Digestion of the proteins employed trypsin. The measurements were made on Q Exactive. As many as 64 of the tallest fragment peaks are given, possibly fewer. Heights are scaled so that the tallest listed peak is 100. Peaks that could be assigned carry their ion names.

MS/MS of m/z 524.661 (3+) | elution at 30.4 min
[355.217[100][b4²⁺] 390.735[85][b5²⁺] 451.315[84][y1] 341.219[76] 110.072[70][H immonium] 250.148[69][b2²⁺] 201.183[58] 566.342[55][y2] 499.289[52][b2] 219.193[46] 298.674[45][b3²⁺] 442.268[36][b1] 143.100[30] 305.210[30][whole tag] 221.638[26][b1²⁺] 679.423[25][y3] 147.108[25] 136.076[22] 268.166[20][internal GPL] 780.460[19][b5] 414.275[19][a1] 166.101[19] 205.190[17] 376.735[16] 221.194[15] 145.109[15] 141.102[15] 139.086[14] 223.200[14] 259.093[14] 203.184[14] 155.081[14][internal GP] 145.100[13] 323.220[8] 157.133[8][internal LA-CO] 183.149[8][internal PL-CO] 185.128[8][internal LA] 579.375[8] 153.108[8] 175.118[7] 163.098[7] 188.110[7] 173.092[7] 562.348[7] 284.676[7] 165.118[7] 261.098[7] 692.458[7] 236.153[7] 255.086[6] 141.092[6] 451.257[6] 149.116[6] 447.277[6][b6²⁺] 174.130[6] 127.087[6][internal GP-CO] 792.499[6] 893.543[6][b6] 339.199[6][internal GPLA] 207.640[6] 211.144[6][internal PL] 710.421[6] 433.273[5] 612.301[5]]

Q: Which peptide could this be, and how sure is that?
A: [+304.2054]-HGPLALIDK[+304.2054]
Assignment confidence: very strong
Alternatives: n/a

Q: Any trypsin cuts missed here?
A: None were missed.

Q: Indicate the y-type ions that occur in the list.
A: y1, y2 and y3.

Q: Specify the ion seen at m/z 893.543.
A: m/z: 893.543 | Ion: b6 | Description: the first 6 residues (HGPLAL), charge 1+